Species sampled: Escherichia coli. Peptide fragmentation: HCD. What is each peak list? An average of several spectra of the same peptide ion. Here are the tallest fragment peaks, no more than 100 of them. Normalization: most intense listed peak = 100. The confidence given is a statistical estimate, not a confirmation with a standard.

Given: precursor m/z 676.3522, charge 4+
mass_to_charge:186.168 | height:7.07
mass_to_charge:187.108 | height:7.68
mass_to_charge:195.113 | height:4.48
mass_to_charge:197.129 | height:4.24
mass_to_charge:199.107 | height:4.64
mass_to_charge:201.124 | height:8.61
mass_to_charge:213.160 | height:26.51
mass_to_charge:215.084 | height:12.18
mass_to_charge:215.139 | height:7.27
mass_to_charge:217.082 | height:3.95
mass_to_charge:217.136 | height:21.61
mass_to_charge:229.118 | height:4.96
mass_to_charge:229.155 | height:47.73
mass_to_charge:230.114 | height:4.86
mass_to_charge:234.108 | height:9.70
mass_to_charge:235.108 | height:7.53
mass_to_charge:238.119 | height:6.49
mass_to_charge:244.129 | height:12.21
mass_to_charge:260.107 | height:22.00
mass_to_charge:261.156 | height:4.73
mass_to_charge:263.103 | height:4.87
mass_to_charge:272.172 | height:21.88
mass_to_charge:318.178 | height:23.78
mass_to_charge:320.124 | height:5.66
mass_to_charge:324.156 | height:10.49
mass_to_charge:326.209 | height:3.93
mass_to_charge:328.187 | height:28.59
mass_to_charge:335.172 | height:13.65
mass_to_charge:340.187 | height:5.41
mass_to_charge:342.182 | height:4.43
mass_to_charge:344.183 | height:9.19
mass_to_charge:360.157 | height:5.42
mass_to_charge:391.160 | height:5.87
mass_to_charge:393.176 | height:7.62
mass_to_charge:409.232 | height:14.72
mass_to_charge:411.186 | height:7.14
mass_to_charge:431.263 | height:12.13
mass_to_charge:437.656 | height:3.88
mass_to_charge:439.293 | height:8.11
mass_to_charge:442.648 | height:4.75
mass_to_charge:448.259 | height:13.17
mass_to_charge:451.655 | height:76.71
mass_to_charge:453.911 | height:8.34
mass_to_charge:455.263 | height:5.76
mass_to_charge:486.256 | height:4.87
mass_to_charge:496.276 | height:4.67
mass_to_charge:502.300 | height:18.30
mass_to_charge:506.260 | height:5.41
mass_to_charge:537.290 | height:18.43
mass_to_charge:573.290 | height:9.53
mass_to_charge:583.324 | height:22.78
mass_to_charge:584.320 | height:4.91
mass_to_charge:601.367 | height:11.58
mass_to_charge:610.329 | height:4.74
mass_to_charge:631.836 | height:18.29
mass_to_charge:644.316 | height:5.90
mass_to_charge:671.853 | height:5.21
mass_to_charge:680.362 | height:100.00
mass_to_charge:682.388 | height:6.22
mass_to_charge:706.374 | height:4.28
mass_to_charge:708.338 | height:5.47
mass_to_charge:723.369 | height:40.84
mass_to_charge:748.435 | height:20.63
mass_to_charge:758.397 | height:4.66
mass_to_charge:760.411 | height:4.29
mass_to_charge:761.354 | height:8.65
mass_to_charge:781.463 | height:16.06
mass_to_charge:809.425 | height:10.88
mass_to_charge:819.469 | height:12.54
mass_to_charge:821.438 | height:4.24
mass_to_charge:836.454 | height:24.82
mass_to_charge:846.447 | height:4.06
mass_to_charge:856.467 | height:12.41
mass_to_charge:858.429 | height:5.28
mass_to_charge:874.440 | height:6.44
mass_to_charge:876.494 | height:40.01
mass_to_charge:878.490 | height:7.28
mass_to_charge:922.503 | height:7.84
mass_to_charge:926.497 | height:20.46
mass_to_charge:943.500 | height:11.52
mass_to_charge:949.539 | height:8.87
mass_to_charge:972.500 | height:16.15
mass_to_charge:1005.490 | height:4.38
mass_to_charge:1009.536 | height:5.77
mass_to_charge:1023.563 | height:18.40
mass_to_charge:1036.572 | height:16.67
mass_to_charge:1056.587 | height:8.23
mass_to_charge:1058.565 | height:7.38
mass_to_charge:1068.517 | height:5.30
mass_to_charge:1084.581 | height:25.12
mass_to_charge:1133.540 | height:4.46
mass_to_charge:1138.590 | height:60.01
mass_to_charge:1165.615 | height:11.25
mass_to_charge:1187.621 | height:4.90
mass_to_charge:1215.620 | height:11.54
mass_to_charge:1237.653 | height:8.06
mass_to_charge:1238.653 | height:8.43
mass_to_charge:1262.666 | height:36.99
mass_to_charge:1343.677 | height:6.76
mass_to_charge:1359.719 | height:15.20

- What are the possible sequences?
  {"GAMLDVFNREPLPPESLLWQHPR": "confident, 99%"}

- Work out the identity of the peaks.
  680.362 [y11++], 1138.590 [b20-H2O++], 723.369 [y5+], 1262.666 [y10+], 328.187 [internal-LDV], 836.454 [y6+], 260.107 [b3+], 272.172 [y2+], 537.290 [y4+], 631.836 [y10++], 1036.572 [y8+], 1359.719 [y11+], 409.232 [y3+], 1165.615 [y9+], 324.156 [internal-PPE], 949.539 [y7+], 453.911 [y11+++], 1058.565 [y17++], 411.186 [internal-PPES], 1343.677 [b12+], 360.157 [internal-MLD], 340.187 [internal-EPL], 671.853 [precursor-H2O++++], 1133.540 [b10+]

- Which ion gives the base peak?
  The signal at m/z 680.362 is annotated y11++: the last 11 residues (PPESLLWQHPR), charge 2+.

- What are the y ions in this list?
  y2, y3, y4, y5, y6, y7, y8, y9, y10, y11 and y17.